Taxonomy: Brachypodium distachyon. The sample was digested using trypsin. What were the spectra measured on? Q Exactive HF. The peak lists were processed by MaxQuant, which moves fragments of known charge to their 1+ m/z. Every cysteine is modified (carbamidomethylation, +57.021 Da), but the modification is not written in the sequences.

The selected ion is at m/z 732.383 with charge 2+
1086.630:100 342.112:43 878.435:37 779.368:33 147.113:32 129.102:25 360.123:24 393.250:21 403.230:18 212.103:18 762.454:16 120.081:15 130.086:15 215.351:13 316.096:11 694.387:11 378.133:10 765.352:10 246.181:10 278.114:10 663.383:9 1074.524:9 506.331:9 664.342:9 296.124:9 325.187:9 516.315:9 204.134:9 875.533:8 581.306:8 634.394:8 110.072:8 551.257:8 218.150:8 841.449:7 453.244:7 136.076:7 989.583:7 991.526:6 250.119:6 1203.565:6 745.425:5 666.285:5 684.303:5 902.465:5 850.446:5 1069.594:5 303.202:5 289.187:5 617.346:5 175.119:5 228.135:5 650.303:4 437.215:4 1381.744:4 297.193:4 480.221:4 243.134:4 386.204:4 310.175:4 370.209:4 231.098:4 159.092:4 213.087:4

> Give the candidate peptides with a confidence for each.
ETM[+15.9949]PNIQQIFVK (confidence 99%)

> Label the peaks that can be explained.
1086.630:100 [y9] 342.112:43 [n/a] 878.435:37 [n/a] 779.368:33 [n/a] 147.113:32 [y1] 129.102:25 [y1-H2O] 360.123:24 [b3-H2O] 393.250:21 [y3] 403.230:18 [n/a] 212.103:18 [int(PN)] 762.454:16 [y6] 120.081:15 [immonium F] 130.086:15 [y1-NH3] 215.351:13 [n/a] 316.096:11 [n/a] 694.387:11 [int(PNIQQI)] 378.133:10 [b3] 765.352:10 [n/a] 246.181:10 [y2] 278.114:10 [n/a] 663.383:9 [n/a] 1074.524:9 [n/a] 506.331:9 [y4] 664.342:9 [n/a] 296.124:9 [n/a] 325.187:9 [int(PNI)] 516.315:9 [n/a] 204.134:9 [n/a] 875.533:8 [y7] 581.306:8 [int(PNIQQ)] 634.394:8 [y5] 110.072:8 [n/a] 551.257:8 [n/a] 218.150:8 [n/a] 841.449:7 [n/a] 453.244:7 [int(PNIQ)] 136.076:7 [n/a] 989.583:7 [y8] 991.526:6 [n/a] 250.119:6 [n/a] 1203.565:6 [n/a] 745.425:5 [y6-NH3] 666.285:5 [n/a] 684.303:5 [b6-H2O] 902.465:5 [n/a] 850.446:5 [n/a] 1069.594:5 [y9-NH3] 303.202:5 [n/a] 289.187:5 [n/a] 617.346:5 [y10++] 175.119:5 [n/a] 228.135:5 [int(NI)] 650.303:4 [n/a] 437.215:4 [n/a] 1381.744:4 [n/a] 297.193:4 [n/a] 480.221:4 [n/a] 243.134:4 [n/a] 386.204:4 [n/a] 310.175:4 [n/a] 370.209:4 [int(IQQ)] 231.098:4 [b2] 159.092:4 [n/a] 213.087:4 [b2-H2O]

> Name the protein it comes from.
glutamate synthase (ferredoxin) (LOC100827937, I1GRK9), residues 212 to 223.